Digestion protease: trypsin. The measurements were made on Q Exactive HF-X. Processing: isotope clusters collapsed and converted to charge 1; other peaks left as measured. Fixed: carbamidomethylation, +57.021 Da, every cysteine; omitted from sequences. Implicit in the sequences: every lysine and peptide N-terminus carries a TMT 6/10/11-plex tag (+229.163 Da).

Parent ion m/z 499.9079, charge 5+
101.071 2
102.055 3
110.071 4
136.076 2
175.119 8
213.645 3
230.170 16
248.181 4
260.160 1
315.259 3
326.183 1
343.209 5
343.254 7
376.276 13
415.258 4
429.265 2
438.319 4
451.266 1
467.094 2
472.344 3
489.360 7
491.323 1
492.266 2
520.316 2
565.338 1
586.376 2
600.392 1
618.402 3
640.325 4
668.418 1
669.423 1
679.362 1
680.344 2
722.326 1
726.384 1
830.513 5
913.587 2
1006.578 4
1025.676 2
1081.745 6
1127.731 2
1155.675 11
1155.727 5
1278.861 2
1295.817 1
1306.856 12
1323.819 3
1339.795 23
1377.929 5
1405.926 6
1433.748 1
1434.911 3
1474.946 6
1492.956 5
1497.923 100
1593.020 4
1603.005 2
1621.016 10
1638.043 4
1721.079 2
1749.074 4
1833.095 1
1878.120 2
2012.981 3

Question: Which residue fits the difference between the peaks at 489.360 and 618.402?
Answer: Measured gap 129.042 versus residue mass 129.043: a match to glutamate (E).

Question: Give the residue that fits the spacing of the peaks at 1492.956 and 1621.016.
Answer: They sit 128.060 apart, and that matches glutamine (Q) (residue mass 128.059).

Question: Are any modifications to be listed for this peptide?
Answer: No reportable modification.

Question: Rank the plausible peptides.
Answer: KHKPQVSQQEELK
Estimated probability: 99%

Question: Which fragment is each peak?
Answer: 101.071: imm(Q); 102.055: imm(E); 110.071: imm(H); 230.170: whole tag; 376.276: y1; 489.360: y2; 600.392: y3-H2O; 618.402: y3; 1081.745: b3; 1278.861: a5; 1306.856: b5; 1377.929: a6; 1405.926: b6; 1474.946: b7-H2O; 1492.956: b7; 1593.020: a8; 1603.005: b8-H2O; 1621.016: b8; 1721.079: a9; 1749.074: b9; 1878.120: b10

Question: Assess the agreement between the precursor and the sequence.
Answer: m/z (calc) = 499.9081; error = -0.5 ppm.

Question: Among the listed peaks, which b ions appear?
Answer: b3, b5, b6, b7, b8, b9 and b10.

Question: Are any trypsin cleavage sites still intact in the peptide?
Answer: The number of missed sites is 1: after K1.